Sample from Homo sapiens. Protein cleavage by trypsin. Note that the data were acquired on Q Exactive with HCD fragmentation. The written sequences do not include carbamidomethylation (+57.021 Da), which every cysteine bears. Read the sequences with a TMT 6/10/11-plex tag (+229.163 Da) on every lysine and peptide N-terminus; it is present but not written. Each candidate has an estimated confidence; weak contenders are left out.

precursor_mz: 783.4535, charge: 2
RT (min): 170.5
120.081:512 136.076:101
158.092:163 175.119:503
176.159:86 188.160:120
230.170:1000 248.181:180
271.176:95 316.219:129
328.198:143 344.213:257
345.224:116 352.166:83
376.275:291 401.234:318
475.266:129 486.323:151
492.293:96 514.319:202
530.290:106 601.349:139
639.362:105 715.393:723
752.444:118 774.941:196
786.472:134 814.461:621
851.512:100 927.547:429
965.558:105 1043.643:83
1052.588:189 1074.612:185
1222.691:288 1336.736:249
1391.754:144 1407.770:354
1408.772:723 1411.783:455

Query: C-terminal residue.
Arginine [R].

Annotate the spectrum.
mz,ion
120.08,imm(F)
158.09,y1-NH3
175.12,y1
230.17,whole tag
271.18,y2-NH3
316.22,a1
328.20,y3-NH3
344.21,b1
345.22,y3
352.17,int(FFG)
401.23,b2
475.27,y4-NH3
486.32,a3
492.29,y4
514.32,b3
601.35,b4
639.36,y5
715.39,b5
752.44,y6
774.94,p-NH3++
786.47,a6
814.46,b6
851.51,y7
927.55,b7
965.56,y8
1052.59,y9
1074.61,b8
1222.69,y11

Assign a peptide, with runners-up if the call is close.
NGLSNVLFFGLR
Match confidence: confident, 99%
Other possibilities: none found

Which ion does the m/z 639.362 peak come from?
Ion y5 is the peak at m/z 639.362: the last 5 residues (FFGLR), charge 1+.

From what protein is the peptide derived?
Mitochondrial nicotinamide adenine dinucleotide transporter SLC25A51 (SLC25A51, Q9H1U9), residues 183 to 194 (shared; other genes: 1).

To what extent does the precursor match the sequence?
The calculated m/z is 783.4537, so the error is -0.3 ppm.